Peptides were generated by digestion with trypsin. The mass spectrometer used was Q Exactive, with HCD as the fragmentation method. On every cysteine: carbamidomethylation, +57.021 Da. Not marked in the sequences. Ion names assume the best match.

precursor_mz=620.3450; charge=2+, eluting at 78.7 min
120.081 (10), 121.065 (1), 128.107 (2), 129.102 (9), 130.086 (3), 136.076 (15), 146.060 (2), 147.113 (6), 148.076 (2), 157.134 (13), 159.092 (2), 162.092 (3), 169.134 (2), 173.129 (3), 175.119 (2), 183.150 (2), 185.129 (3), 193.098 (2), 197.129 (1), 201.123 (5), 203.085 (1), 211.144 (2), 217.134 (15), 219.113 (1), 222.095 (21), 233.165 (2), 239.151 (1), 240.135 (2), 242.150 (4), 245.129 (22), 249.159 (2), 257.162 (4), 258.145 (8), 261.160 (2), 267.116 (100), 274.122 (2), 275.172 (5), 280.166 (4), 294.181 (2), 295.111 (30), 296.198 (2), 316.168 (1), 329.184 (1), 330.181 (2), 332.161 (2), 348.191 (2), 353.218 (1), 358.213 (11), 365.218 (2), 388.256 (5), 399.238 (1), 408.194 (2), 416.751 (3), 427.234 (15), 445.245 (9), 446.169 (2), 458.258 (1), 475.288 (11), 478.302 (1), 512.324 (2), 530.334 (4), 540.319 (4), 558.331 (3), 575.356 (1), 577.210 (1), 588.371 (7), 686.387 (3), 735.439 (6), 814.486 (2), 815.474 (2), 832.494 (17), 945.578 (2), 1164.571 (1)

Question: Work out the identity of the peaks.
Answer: 147.113 = y(1); 275.172 = y(2); 388.256 = y(3); 475.288 = y(4); 588.371 = y(5); 735.439 = y(6); 832.494 = y(7); 416.751 = y(7)^2; 945.578 = y(8); 295.111 = b(2); 408.194 = b(3); 129.102 = y(1)-H2O; 130.086 = y(1)-NH3; 257.162 = y(2)-H2O; 258.145 = y(2)-NH3; 458.258 = y(4)-NH3; 814.486 = y(7)-H2O; 815.474 = y(7)-NH3; 267.116 = a(2); 173.129 = internal-LS-CO; 183.150 = internal-IP-CO; 201.123 = internal-LS; 211.144 = internal-IP; 217.134 = internal-PF-CO; 233.165 = internal-FL-CO; 242.150 = internal-LQ; 245.129 = internal-PF; 261.160 = internal-FL; 329.184 = internal-SLQ; 330.181 = internal-FLS-H2O; 348.191 = internal-FLS; 358.213 = internal-IPF; 445.245 = internal-PFLS; 558.331 = internal-PFLSL; 686.387 = internal-PFLSLQ; 120.081 = immonium F; 136.076 = immonium Y

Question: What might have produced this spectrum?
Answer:
1) MYIPFLSLQK	confident, 99%

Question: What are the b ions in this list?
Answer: b2 and b3.